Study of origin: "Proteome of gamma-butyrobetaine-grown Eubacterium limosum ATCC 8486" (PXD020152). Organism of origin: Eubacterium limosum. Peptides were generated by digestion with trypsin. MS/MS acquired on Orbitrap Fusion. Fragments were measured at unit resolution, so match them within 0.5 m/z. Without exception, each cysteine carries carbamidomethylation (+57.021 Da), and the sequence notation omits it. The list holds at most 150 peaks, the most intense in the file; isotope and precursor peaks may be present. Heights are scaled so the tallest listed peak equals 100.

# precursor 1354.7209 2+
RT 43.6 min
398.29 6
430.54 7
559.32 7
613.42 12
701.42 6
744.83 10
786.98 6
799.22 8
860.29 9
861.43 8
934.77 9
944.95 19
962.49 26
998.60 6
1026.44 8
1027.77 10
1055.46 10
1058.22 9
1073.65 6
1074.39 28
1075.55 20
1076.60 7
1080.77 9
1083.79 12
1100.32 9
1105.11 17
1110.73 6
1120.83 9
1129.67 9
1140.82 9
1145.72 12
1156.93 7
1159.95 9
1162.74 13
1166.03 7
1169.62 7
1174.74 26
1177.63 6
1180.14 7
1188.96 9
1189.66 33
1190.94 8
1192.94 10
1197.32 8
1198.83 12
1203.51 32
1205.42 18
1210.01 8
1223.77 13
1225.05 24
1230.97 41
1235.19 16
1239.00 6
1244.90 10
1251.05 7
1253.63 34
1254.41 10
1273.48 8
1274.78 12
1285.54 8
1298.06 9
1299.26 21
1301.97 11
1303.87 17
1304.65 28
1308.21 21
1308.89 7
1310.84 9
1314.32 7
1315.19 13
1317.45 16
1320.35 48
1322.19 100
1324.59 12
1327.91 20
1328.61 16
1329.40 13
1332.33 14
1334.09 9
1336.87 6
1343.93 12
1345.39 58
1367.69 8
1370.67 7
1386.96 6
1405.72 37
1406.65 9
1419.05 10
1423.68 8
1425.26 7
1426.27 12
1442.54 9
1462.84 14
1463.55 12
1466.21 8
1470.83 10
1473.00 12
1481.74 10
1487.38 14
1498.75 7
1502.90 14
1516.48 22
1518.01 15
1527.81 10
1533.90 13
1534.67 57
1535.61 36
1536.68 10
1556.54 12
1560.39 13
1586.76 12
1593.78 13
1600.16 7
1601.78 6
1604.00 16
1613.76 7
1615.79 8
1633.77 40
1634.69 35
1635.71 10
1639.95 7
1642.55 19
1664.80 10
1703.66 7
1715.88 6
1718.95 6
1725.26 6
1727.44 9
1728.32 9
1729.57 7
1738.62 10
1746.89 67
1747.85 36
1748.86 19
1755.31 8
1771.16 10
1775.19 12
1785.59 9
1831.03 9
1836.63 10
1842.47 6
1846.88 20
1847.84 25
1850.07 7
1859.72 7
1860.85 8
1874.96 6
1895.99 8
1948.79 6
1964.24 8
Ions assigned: 559.32 is y5+, 860.29 is y8+, 1074.39 is y10+, 1203.51 is y11+, 1304.65 is y12+, 1405.72 is y13+, 1534.67 is y14+, 1633.77 is y15+, 1746.89 is y16+, 962.49 is b9+, 1075.55 is b10+, 1174.74 is b11+, 1615.79 is y15-H2O+, 1831.03 is b17-H2O+, 1345.39 is p-H2O++, 1076.60 is b10+ iso1, 1406.65 is y13+ iso1, 1535.61 is y14+ iso1, 1634.69 is y15+ iso1, 1747.85 is y16+ iso1
Hits:
  LFAPLYGSIIVETTETLDDAELIGK - confident
Mods: none | Elemental formula: C124H198N26O41 | Share of listed intensity explained: 27% | Bond coverage: 9 of 24 | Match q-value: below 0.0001 | Neutral mass: 2707.427 Da